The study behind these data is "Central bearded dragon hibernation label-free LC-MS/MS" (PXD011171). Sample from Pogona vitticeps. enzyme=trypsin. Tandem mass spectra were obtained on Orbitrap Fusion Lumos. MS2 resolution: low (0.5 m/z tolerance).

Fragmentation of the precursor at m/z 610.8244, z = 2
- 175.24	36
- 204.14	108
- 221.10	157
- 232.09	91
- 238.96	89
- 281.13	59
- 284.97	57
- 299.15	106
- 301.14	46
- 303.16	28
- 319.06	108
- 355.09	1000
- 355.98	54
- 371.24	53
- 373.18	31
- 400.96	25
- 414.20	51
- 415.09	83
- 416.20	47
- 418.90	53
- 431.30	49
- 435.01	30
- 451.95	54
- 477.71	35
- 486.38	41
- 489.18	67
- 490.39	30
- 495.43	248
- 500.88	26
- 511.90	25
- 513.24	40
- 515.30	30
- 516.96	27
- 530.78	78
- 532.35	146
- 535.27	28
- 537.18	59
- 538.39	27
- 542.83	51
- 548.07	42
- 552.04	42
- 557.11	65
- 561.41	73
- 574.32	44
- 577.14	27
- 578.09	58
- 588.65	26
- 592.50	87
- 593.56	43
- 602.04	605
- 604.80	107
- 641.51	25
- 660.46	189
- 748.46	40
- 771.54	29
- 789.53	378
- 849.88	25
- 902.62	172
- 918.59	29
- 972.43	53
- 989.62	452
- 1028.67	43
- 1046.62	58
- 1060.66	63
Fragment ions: {"175.24": "y_1", "303.16": "y_2", "431.30": "y_3", "532.35": "y_4", "660.46": "y_5", "789.53": "y_6", "902.62": "y_7", "989.62": "y_8", "495.43": "y_8++", "1060.66": "y_9", "232.09": "b_2", "319.06": "b_3", "561.41": "b_5", "918.59": "b_8", "1046.62": "b_9", "515.30": "y_4-NH3", "771.54": "y_6-H2O", "301.14": "b_3-H2O", "204.14": "a_2", "602.04": "prec-H2O++"}
Sequence: C(+57.02)ASLEKTKQR
Reliability: 0.99
Alternative assignments: -
Monoisotopic mass: 1219.6343 Da
Precursor error: -0.0 ppm
Explained intensity: 48%
Bonds covered: 9 of 9
Residues the ladder does not order: none